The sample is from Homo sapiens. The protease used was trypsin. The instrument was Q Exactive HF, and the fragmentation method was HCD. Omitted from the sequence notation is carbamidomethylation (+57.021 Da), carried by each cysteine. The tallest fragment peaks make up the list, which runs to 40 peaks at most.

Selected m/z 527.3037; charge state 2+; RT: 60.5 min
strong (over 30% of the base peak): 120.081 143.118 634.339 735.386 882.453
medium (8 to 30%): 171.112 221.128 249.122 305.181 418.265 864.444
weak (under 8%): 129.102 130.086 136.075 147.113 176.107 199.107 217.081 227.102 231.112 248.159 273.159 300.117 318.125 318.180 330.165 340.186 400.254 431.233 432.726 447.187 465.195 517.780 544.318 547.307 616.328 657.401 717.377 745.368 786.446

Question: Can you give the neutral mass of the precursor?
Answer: With 1.00728 as the proton mass, (m/z − 1.00728) × 2 = 1052.593 Da.

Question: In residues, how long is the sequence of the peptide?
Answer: 11 residues long.

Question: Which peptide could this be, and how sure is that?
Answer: AVPEILAAGGR
ID confidence: 0.98
Runners-up: none found

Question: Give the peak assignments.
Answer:
143.118	a2
171.112	b2
340.186	int. PEI
431.233	y5
544.318	y6
657.401	y7
786.446	y8

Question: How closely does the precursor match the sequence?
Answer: The error is -4.7 ppm, given a calculated m/z of 527.3062.

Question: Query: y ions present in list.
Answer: y5, y6, y7 and y8.

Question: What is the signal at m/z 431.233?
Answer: The ion at m/z 431.233 is y5, corresponding to the last 5 residues (AAGGR), charge 1+.